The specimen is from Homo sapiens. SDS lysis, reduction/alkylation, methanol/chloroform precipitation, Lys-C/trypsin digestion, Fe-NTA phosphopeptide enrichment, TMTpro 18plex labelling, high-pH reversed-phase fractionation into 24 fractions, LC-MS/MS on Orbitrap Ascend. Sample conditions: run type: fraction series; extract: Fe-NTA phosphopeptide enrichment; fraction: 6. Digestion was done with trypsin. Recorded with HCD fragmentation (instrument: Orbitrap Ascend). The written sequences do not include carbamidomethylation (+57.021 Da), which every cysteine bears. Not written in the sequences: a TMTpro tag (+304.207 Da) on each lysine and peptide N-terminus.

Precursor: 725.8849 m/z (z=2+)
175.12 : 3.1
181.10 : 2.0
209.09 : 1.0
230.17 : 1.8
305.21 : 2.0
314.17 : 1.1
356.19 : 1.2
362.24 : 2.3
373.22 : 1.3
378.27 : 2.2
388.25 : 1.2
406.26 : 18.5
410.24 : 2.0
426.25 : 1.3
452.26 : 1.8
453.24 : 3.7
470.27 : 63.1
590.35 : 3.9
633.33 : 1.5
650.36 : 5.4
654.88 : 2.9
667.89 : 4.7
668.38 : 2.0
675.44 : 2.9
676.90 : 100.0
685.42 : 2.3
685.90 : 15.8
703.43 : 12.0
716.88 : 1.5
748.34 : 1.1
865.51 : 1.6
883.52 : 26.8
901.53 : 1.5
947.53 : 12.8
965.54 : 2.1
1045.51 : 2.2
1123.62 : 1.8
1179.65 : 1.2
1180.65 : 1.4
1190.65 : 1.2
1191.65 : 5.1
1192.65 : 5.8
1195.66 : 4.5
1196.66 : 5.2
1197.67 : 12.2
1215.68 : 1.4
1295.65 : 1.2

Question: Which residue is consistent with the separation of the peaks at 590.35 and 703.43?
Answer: For a gap of 113.08, the match is leucine or isoleucine (L/I), with residue mass 113.08.

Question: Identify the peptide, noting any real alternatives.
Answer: {"TPSLPT[+79.9663]PPTR": "secure, 99%"}

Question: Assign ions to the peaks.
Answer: precursor-98(2+) 676.90, y(4) 470.27, b(6)-98 883.52, b(1) 406.26, y(9)-98 947.53, b(4) 703.43, y(6)-98 650.36, b(3) 590.35, y(4)-17 453.24, y(1) 175.12, a(4) 675.44, b(4)-18 685.42, y(9) 1045.51, a(1) 378.27, whole tag 305.21, y(4)-18 452.26, precursor-18(2+) 716.88, y(3) 373.22, y(3)-17 356.19, y(6) 748.34